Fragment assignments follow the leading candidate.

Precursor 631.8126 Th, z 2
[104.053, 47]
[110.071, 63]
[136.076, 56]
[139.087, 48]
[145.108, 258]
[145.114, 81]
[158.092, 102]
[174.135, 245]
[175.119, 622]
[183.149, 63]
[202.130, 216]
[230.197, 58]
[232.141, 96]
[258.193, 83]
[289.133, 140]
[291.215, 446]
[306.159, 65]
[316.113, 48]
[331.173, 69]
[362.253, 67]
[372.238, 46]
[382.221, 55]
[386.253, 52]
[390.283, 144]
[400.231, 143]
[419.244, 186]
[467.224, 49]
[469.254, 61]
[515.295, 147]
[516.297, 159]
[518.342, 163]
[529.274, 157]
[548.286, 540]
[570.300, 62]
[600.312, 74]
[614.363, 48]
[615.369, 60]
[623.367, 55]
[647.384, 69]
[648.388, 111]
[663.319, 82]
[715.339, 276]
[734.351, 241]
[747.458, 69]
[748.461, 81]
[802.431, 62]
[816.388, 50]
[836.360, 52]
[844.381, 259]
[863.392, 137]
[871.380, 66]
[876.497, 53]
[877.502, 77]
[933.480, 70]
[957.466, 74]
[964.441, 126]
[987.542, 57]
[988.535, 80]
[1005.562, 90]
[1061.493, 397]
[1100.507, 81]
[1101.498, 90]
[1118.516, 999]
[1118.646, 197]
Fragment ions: 175.119 is y1; 548.286 is y4; 1061.493 is y9; 715.339 is b6; 844.381 is b7; 145.108 is cleaved tag; 174.135 is a1; 734.351 is y6; 202.130 is b1; 419.244 is y3; 529.274 is b4; 400.231 is b3; 289.133 is y2-NH3; 863.392 is y7; 964.441 is y8; 158.092 is y1-NH3; 663.319 is y5; 600.312 is b5; 957.466 is b8; 306.159 is y2; 382.221 is b3-H2O; 816.388 is a7; 316.113 is int EAD; 104.053 is imm. M; 372.238 is a3
What it could be:
#1 [iTRAQ4plex]-GPTEADELMR (prob. 99%)
Formula: C49[13C]3H87N14[15N]O19S
Calculated monoisotopic mass: 1261.6094 Da
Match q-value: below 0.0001
From protein: Glucose-6-phosphate 1-dehydrogenase 2 (G6pd2, P97324)
Species: Mus musculus

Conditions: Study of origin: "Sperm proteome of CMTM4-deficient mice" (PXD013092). The material is from Mus musculus. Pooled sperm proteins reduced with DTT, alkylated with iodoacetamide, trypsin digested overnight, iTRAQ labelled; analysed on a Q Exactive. Peptides were generated by digestion with trypsin. MS instrument: Q Exactive.